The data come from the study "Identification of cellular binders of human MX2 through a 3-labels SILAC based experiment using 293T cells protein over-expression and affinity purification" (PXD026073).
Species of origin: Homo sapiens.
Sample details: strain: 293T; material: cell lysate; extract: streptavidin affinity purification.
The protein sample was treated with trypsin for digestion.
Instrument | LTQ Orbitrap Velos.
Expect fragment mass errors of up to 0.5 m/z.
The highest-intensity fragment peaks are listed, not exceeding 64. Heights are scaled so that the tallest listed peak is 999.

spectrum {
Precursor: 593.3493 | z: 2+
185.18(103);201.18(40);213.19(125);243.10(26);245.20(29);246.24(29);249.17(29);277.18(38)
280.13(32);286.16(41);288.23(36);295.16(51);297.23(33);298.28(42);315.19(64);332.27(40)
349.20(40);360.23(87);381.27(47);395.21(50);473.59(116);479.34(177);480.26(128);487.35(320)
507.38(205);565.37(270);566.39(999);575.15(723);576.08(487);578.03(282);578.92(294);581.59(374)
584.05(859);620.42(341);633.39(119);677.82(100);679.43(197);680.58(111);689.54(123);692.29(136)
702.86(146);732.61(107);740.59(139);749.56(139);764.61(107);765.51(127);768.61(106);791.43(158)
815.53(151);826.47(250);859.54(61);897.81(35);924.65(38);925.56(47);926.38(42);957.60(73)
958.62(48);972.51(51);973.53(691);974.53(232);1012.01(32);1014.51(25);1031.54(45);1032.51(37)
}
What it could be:
#1 VIFFLPWQK[+8.0142] (secure)
Error: +0.2 ppm | Matched intensity: 47% | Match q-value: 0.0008 | Taxon: Homo sapiens | Measured neutral mass: 1184.684 Da
Matched peaks: 185.18 (a2) | 213.19 (b2) | 332.27 (a3) | 360.23 (b3) | 479.34 (a4) | 487.35 (y7^2) | 507.38 (b4) | 566.39 (y4) | 584.05 (precursor-H2O^2) | 620.42 (b5) | 679.43 (y5) | 680.58 (y5 iso1) | 826.47 (y6) | 973.53 (y7) | 974.53 (y7 iso1) | 1014.51 (b8-NH3) | 1031.54 (b8) | 1032.51 (b8 iso1)